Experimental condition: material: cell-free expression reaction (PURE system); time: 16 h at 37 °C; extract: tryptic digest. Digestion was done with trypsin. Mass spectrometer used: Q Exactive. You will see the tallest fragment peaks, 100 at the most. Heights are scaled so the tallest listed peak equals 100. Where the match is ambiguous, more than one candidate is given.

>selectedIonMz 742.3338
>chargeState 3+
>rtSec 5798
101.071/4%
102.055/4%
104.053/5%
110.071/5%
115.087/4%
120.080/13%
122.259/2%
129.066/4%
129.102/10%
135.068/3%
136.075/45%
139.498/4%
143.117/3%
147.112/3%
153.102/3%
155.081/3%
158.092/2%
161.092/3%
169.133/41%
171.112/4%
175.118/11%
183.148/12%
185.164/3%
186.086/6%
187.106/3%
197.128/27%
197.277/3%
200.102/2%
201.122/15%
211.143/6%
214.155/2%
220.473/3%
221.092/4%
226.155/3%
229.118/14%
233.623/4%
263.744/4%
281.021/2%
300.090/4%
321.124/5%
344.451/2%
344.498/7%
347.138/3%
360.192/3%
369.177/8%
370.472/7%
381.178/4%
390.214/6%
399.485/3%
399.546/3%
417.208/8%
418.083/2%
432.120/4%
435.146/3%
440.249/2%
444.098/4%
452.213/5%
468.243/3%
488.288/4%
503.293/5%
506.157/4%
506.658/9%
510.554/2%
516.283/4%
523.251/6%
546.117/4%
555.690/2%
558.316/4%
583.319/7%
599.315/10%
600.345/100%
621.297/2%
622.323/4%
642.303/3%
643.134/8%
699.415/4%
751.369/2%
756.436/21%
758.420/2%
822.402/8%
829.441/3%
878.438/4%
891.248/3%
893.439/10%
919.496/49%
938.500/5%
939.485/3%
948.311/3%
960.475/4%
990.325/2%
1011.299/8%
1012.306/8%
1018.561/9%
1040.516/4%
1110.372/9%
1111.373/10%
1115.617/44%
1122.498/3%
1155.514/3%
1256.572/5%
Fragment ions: y1 175.12 | y3 390.21 | y4 503.29 | y5 600.35 | y6 699.42 | y7 756.44 | y8 919.50 | y9 1018.56 | y10 1115.62 | y10^2+ 558.32 | b3 347.14 | b5 643.13 | b9 1011.30 | b10 1110.37 | y1-17 158.09 | y5-17 583.32 | b2-64 155.08 | VP-28 internal 169.13 | PI-28 internal 183.15 | VP internal 197.13 | AQ internal 200.10 | PI internal 211.14 | YG internal 221.09 | PVY internal 360.19 | PGVD internal 369.18 | PGVDV internal 468.24 | PVYGV internal 516.28 | Imm-Q 101.07 | Imm-M 104.05 | Imm-Y 136.08 | b9 iso1 1012.31 | b10 iso1 1111.37
Putative IDs:
1. M[Oxidation]AQENPGVDVPVYGVPINTR plus an iron(III) ion in place of three protons (+52.911 Da), site not determined (confidence 0.90)
Measured neutral mass: 2223.980 Da